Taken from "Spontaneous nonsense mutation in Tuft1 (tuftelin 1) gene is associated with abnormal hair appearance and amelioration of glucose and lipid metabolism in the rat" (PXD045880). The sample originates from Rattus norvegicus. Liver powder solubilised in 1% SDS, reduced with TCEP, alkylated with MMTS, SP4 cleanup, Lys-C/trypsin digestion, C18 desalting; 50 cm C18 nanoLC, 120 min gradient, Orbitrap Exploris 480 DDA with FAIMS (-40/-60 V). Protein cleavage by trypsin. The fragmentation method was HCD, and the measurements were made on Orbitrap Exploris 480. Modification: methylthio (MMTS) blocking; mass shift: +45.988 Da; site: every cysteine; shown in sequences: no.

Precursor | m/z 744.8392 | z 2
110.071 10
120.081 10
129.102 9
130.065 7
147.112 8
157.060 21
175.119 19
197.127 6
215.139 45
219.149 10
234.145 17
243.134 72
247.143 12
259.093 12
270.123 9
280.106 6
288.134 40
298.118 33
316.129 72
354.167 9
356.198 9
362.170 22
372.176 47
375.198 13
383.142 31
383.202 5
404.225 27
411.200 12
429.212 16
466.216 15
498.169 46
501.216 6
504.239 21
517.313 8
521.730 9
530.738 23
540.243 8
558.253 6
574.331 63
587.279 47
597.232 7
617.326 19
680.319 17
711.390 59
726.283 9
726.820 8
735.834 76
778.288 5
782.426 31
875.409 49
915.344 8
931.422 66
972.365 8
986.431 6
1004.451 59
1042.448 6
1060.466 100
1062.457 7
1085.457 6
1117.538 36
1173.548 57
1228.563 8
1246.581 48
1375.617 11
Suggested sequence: EWIECAHGIGATR [high, 99%]
Molecular formula: C63H97N19O19S2
Monoisotopic mass: 1487.6650 Da
Mass error: -0.7 ppm
Matched intensity: 55%
Bond coverage: 10 of 12
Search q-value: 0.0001
Precursor neutral mass: 1487.664 Da
Residues the ladder does not order: G10-T12
Peak identities: 110.071 [H immonium], 175.119 [y1], 288.134 [a2], 298.118 [b2-H2O], 316.129 [b2], 356.198 [y7 2+], 383.202 [y8-NH3 2+], 404.225 [y4], 411.200 [b3-H2O], 429.212 [b3], 466.216 [y9 2+], 517.313 [y5], 521.730 [y10-H2O 2+], 530.738 [y10 2+], 540.243 [b4-H2O], 558.253 [b4], 574.331 [y6], 587.279 [y11 2+], 680.319 [y12 2+], 711.390 [y7], 735.834 [prec-H2O 2+], 778.288 [b6], 782.426 [y8], 915.344 [b7], 931.422 [y9], 972.365 [b8], 1042.448 [y10-H2O], 1060.466 [y10], 1085.457 [b9], 1173.548 [y11]
Another precursor seems to contribute: IEELEEEIEAER [z=2] - 243.134 [b2], 372.176 [b3], 375.198 [y3], 504.239 [y4], 617.326 [y5], 875.409 [y7], 1004.451 [y8], 1117.538 [y9], 1246.581 [y10], 1375.617 [y11]